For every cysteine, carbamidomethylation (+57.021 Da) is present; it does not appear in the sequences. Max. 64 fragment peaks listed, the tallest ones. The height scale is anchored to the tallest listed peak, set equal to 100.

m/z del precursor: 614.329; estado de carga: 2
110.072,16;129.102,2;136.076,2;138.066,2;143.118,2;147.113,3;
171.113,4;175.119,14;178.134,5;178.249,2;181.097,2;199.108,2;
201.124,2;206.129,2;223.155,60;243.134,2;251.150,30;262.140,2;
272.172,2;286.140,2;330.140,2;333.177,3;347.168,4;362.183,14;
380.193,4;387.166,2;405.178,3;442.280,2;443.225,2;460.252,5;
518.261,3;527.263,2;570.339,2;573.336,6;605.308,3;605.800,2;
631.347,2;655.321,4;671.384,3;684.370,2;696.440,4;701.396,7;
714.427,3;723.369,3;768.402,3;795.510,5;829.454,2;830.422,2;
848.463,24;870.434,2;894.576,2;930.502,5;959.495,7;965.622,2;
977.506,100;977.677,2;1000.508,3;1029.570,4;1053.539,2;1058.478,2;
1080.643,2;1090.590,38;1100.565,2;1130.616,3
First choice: HIEFQIIGDR [99%]
Theoretical neutral mass: 1226.6408 Da; Backbone bonds with an ion: 8 of 9; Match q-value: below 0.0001; Measured neutral mass: 1226.643 Da; Residues the ladder does not order: G8-D9
Marked peaks:
m/z 110.072: imm(H)
m/z 143.118: internal-IG-CO
m/z 171.113: internal-IG
m/z 175.119: y1
m/z 223.155: a2
m/z 243.134: internal-IE
m/z 251.150: b2
m/z 286.140: internal-IGD
m/z 330.140: y3-NH3
m/z 347.168: y3
m/z 362.183: b3-H2O
m/z 380.193: b3
m/z 387.166: internal-EFQ-H2O
m/z 405.178: internal-EFQ
m/z 443.225: y4-NH3
m/z 460.252: y4
m/z 518.261: internal-IEFQ
m/z 527.263: b4
m/z 573.336: y5
m/z 655.321: b5
m/z 684.370: y6-NH3
m/z 701.396: y6
m/z 768.402: b6
m/z 848.463: y7
m/z 959.495: y8-H2O
m/z 977.506: y8
m/z 1053.539: b9
m/z 1090.590: y9
Probable co-eluting peptide: RLEALLVVADK (2+, m/z 613.88): y1 147.113, y2 262.140, y3 333.177, b6 696.440, b7 795.510, b8 894.576, b10 1080.643

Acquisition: The biological source of the sample is Moorella thermoacetica ATCC 39073. Sample conditions: strain: ATCC 39073. Digestion of the proteins employed trypsin. The measurements used Orbitrap Fusion Lumos as the mass spectrometer and HCD for fragmentation.